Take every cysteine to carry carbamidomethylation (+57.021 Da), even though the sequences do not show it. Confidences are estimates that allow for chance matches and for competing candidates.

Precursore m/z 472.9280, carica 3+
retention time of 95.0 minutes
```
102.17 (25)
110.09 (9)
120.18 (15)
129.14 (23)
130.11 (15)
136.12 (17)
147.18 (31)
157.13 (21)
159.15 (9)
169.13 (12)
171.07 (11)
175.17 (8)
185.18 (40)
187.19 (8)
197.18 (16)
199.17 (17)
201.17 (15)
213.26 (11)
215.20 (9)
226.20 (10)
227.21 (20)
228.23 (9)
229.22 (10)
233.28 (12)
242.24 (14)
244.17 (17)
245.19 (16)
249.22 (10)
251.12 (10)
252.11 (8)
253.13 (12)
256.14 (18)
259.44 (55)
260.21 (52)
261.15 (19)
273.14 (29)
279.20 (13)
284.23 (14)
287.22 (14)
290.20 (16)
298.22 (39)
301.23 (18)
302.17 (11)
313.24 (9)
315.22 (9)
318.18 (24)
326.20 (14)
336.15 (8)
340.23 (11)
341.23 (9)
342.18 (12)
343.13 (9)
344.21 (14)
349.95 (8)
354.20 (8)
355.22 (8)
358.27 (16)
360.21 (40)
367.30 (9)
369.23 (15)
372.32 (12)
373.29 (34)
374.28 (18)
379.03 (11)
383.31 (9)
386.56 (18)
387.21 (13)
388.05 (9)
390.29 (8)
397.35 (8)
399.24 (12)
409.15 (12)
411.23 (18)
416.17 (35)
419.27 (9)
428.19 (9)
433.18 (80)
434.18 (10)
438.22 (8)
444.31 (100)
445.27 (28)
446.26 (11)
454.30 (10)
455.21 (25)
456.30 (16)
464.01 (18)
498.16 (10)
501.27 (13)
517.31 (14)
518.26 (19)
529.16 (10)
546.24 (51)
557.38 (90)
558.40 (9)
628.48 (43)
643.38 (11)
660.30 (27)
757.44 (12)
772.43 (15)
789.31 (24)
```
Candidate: (+26.02)-QYDINEAIALLK (good, 90%)
PTMs: an acetaldehyde adduct on the N-terminus | Share of listed intensity explained: 39% | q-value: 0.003
Assigned peaks:
y(1)+	147.18
y(2)+	260.21
y(3)+	373.29
y(4)+	444.31
y(5)+	557.38
y(6)+	628.48
y(7)+	757.44
b(2)+	318.18
b(3)+	433.18
b(4)+	546.24
b(5)+	660.30
b(6)+	789.31
y(1)-H2O+	129.14
y(2)-H2O+	242.24
y(3)-H2O+	355.22
b(3)-NH3+	416.17
a(2)+	290.20
Y immonium	136.12
b(3)+ M+1	434.18
y(4)+ M+1	445.27
y(5)+ M+1	558.40

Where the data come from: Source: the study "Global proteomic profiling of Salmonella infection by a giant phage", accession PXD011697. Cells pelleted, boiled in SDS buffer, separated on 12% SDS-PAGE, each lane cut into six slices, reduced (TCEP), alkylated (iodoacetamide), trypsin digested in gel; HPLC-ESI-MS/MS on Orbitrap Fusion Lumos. The sample: organism: Salmonella enterica serovar Typhimurium; material: cells; medium: M9CA medium with glucose. Proteins were subjected to digestion with trypsin. Instrument used: Orbitrap Fusion Lumos. The fragment scans are low resolution (about ±0.5 m/z).